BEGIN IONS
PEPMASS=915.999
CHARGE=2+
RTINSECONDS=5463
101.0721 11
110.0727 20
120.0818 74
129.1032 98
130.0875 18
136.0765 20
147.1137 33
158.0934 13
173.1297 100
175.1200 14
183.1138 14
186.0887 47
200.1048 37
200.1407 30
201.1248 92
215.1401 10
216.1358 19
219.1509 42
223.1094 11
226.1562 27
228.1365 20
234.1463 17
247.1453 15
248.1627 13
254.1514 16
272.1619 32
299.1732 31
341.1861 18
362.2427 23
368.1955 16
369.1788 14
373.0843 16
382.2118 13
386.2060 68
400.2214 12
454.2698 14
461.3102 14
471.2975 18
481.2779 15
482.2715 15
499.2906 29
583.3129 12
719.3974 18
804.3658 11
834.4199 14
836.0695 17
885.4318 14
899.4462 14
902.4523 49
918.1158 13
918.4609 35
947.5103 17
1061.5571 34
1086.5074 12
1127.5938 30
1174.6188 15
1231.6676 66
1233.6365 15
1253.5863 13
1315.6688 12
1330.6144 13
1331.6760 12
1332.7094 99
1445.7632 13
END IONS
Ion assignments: 129.1032 = y1-H2O+ | 130.0875 = y1-NH3+ | 147.1137 = y1+ | 158.0934 = int. AN-CO | 173.1297 = a2+ | 183.1138 = b2-H2O+ | 186.0887 = int. AN | 200.1407 = int. NI-CO | 201.1248 = b2+ | 215.1401 = int. IT | 216.1358 = int. SK | 228.1365 = int. NI | 254.1514 = b3-H2O+ | 272.1619 = b3+ | 299.1732 = int. IAN | 362.2427 = y3+ | 368.1955 = b4-H2O+ | 369.1788 = b4-NH3+ | 386.2060 = b4+ | 400.2214 = int. ANIT | 461.3102 = y4+ | 471.2975 = a5+ | 481.2779 = b5-H2O+ | 499.2906 = b5+ | 583.3129 = b6-NH3+ | 719.3974 = y6+ | 834.4199 = y7+ | 947.5103 = y8+ | 1061.5571 = y9+ | 1231.6676 = y11+ | 1332.7094 = y12+
Matches:
#1 SIANITGLNLDEEVSKK 98%
Calculated mass: 1829.9735 Da
Backbone bonds with an ion: 12 of 16
Protein match: MICOS complex subunit (CAALFM_C105490CA, Q5A2C6)
Protein positions: 232-248
Neutral mass: 1829.983 Da

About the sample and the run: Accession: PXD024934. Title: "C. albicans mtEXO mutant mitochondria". The sample is from Candida albicans. Conditions of this sample: material: isolated mitochondria; extract: FASP trypsin digest. Protease for the digest: trypsin. Acquisition details: instrument LTQ Orbitrap Elite, fragmentation HCD.